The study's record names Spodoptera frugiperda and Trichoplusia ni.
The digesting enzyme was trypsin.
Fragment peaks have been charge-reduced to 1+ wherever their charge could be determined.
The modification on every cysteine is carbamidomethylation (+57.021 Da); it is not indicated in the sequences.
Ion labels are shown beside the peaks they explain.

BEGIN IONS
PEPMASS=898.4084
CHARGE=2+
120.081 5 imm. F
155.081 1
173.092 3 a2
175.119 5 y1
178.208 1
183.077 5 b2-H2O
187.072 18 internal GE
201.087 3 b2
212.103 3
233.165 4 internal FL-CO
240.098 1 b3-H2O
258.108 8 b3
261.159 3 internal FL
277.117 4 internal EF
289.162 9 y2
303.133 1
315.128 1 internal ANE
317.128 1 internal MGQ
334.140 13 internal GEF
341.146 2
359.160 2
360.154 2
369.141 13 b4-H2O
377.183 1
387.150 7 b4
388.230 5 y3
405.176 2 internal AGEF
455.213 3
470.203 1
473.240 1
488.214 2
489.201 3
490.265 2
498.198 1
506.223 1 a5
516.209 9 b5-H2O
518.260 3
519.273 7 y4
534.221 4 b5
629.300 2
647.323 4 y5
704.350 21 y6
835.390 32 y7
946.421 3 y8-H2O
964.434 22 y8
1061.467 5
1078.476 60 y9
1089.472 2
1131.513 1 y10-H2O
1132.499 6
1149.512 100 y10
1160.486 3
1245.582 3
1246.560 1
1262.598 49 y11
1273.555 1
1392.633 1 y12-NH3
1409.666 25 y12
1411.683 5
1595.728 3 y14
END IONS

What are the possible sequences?
EAGEFLANEMGQMVNR (prob. 99%)

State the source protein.
Glycerol-3-phosphate dehydrogenase (LOC113493170, A0A7E5VEY1, Trichoplusia ni), residues 604 to 619.

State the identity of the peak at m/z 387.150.
m/z 387.150 is assigned as b4, that is, the first 4 residues (EAGE), charge 1+.

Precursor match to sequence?
Since the calculated m/z is 898.4087, the error works out to -0.4 ppm.

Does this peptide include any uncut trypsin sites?
Count: 0.